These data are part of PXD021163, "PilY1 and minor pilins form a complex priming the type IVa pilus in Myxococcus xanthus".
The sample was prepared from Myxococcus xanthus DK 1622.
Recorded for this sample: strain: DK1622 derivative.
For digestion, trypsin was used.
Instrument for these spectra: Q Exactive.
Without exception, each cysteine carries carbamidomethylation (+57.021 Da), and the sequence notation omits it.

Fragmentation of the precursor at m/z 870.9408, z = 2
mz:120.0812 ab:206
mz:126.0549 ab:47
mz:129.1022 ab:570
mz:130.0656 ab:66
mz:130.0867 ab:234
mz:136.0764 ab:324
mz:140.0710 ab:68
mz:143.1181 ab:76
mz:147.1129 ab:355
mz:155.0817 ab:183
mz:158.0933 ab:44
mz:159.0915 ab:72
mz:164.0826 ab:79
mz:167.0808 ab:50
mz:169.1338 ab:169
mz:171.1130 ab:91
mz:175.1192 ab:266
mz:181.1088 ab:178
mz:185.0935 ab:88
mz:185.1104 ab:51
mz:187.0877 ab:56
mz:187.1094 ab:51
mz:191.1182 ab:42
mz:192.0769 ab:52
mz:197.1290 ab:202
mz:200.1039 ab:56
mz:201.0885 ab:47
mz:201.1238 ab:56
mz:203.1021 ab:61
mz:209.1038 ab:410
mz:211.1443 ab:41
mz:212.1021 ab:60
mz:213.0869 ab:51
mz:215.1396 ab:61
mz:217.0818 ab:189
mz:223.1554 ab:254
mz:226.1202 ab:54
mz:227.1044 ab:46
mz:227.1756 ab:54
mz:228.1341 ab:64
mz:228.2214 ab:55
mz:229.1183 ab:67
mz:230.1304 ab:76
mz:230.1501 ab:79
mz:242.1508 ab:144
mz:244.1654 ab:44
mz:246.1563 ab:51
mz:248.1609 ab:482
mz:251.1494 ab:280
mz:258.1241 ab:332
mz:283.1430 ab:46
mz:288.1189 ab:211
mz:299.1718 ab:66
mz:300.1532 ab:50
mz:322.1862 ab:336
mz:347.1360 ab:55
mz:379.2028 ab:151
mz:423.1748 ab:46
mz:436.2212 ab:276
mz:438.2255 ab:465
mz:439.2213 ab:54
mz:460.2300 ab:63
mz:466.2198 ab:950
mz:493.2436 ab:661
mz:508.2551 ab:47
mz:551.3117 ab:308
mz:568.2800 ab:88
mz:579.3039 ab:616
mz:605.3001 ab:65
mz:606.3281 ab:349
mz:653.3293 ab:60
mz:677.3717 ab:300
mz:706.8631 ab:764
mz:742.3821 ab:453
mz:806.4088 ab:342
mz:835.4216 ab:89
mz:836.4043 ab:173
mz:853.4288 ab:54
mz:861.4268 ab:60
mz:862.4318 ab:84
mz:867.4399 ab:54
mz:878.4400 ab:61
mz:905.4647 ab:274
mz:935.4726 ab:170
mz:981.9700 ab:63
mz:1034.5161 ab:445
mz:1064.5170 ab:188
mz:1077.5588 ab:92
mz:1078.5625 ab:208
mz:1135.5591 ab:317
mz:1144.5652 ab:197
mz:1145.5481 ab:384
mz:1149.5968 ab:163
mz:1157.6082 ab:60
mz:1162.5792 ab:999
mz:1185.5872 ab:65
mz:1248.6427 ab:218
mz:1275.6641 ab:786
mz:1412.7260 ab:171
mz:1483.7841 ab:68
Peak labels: 1162.5792 -> y11 | 466.2198 -> b4 | 1275.6641 -> y12 | 706.8631 -> y13²⁺ | 493.2436 -> y5 | 579.3039 -> b5 | 129.1022 -> y1-H2O | 248.1609 -> y2 | 438.2255 -> a4 | 742.3821 -> y14²⁺ | 1034.5161 -> y10 | 209.1038 -> internal AH | 1145.5481 -> y11-NH3 | 147.1129 -> y1 | 606.3281 -> y6 | 806.4088 -> y8 | 322.1862 -> internal AHI | 258.1241 -> b2 | 1135.5591 -> b10 | 551.3117 -> a5 | 677.3717 -> y7 | 251.1494 -> internal HI | 436.2212 -> y4 | 223.1554 -> internal HI-CO | 130.0867 -> y1-NH3 | 1248.6427 -> b11 | 1144.5652 -> y11-H2O | 1064.5170 -> b9 | 181.1088 -> internal AH-CO | 836.4043 -> b7 | 1412.7260 -> y13 | 935.4726 -> b8 | 379.2028 -> y3 | 242.1508 -> internal IQ | 171.1130 -> internal LG | 835.4216 -> y15²⁺ | 568.2800 -> b10²⁺ | 862.4318 -> p-NH3²⁺ | 230.1501 -> y2-H2O | 143.1181 -> internal LG-CO | 230.1304 -> a2 | 159.0915 -> W immonium | 229.1183 -> internal EV | 299.1718 -> internal ALGG | 228.1341 -> internal LGG | 653.3293 -> b12²⁺ | 201.1238 -> internal EV-CO | 347.1360 -> internal GGMT | 300.1532 -> internal VEA | 201.0885 -> internal EA | 508.2551 -> internal HIQE
Candidates, best first:
* AWAHIQEVEALGGMTK - 0.99
PTMs: none
Chemical formula: C77H121N21O23S
Error: +0.3 ppm
Bonds covered: 15 of 15
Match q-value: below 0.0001
Species: Myxococcus xanthus
Precursor neutral mass: 1739.867 Da
Order taken from the database: none